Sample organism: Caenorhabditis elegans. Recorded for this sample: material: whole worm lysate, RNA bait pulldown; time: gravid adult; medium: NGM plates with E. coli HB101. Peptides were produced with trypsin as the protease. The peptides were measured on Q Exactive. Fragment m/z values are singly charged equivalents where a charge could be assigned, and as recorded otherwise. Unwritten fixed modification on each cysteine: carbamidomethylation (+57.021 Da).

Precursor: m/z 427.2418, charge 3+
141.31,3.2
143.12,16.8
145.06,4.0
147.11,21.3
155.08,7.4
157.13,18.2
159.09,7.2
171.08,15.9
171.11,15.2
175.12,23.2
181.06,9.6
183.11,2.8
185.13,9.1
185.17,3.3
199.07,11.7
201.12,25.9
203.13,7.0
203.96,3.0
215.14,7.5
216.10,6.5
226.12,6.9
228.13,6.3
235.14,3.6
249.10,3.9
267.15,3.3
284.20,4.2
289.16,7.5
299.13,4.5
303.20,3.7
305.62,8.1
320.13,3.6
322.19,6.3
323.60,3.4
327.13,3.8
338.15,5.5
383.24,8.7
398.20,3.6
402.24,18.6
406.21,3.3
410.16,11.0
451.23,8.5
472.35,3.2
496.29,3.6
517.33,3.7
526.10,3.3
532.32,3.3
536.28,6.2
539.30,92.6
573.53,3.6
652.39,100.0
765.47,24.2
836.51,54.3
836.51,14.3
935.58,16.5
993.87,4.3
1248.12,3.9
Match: ESGAVAILHLNR (99%)
Modified residues: none | Elemental formula: C55H94N18O17 | Calculated mass: 1278.7044 Da | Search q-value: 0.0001 | Observed mass: 1278.704 Da
Annotation: 652.39 y5; 539.30 y4; 836.51 y7; 765.47 y6; 175.12 y1; 402.24 y3; 157.13 internal-AI-CO; 143.12 internal-AV-CO; 935.58 y8; 171.11 internal-AV; 199.07 b2-H2O; 185.13 internal-AI; 383.24 y6++; 289.16 y2; 216.10 internal-SGA; 228.13 internal-LN; 284.20 internal-VAI; 145.06 internal-SG; 327.13 b4-H2O; 532.32 y10++